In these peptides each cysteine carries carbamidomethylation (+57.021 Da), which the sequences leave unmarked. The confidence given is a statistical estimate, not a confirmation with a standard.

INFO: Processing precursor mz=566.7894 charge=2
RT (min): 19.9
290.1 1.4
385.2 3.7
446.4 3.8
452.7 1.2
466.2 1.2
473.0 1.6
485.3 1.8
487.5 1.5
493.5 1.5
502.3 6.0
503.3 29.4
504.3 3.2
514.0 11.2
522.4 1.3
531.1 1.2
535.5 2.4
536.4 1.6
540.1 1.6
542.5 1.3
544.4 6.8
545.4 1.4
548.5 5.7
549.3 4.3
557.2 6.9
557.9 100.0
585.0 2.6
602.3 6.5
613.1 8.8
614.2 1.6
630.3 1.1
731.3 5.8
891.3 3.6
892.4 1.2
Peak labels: 503.3 (y5), 731.3 (y7), 891.3 (y8), 446.4 (y8^2), 385.2 (b3-NH3), 514.0 (b4-NH3), 613.1 (b5-NH3), 557.9 (precursor-H2O^2), 504.3 (y5 iso1), 614.2 (b5-NH3 iso1), 892.4 (y8 iso1)
Ranked matches:
- QLCEVPTTGK - 0.99
Modifications: only the fixed ones
Formula: C47H81N13O17S
Theoretical neutral mass: 1131.5594 Da
Error: +4.3 ppm
Bond coverage: 3 of 9
From protein: Adenylosuccinate lyase (Tb09.160.5560, Q38EJ2)
Location: 211-220
Order not fixed by the main ion series: Q1-L2, E4-V5, P6-K10

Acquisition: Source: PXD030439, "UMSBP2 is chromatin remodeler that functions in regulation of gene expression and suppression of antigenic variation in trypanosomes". Source organism: Trypanosoma brucei. Conditions of this sample: material: cell lysate; treatment: affinity pull-down with TbUMSBP2 bait; extract: high-salt eluate, SDS-PAGE gel band, tryptic digest. Proteins were subjected to digestion with trypsin. Spectra were acquired by CID fragmentation; the instrument was LTQ Orbitrap. Expect fragment mass errors of up to 0.5 m/z.